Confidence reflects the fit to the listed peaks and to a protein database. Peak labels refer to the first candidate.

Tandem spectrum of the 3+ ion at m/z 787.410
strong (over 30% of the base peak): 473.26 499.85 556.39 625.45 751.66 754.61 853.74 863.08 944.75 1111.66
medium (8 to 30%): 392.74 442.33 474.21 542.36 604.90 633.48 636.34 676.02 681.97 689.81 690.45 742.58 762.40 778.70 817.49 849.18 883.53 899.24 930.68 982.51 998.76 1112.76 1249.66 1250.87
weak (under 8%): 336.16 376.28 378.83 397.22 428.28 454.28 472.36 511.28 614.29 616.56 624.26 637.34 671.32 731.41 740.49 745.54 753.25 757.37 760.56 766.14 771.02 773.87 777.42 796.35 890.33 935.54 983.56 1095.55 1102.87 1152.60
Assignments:
336.16 b4²⁺
376.28 y1
392.74 b5²⁺
442.33 b6²⁺
473.26 y2
474.21 y2+i
499.85 b7²⁺
511.28 b3
556.39 b8²⁺
604.90 b9²⁺
625.45 y9²⁺
633.48 b10²⁺
636.34 y3
637.34 y3+i
671.32 b4
681.97 y10²⁺
689.81 b11²⁺
745.54 b12-H2O²⁺
754.61 b12²⁺
796.35 y4
853.74 y5 or b14-H2O²⁺
863.08 b14²⁺
883.53 b6
935.54 b15-H2O²⁺
944.75 b15²⁺
982.51 y6
983.56 y6+i
998.76 b7
1095.55 y7
1111.66 b8
1112.76 b8+i
1152.60 y8
1249.66 y9
Assignment: [+229.1629]-SGHC[+57.0215]LVDLPGLEGC[+57.0215]YPK[+229.1629]
Confidence: 99%
Monoisotopic mass: 2359.2070 Da
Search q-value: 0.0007
Organism: Homo sapiens
Precursor neutral mass: 2359.208 Da
Cleavage: one end was not made by the enzyme
Residues whose order the peaks leave open: S1-H3

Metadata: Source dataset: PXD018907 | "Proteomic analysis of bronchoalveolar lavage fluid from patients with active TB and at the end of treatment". The sample analysed here came from Homo sapiens. The sample was digested using trypsin. Instrument = Orbitrap Fusion Lumos; fragmentation = CID. The fragment scans are low resolution (about ±0.5 m/z).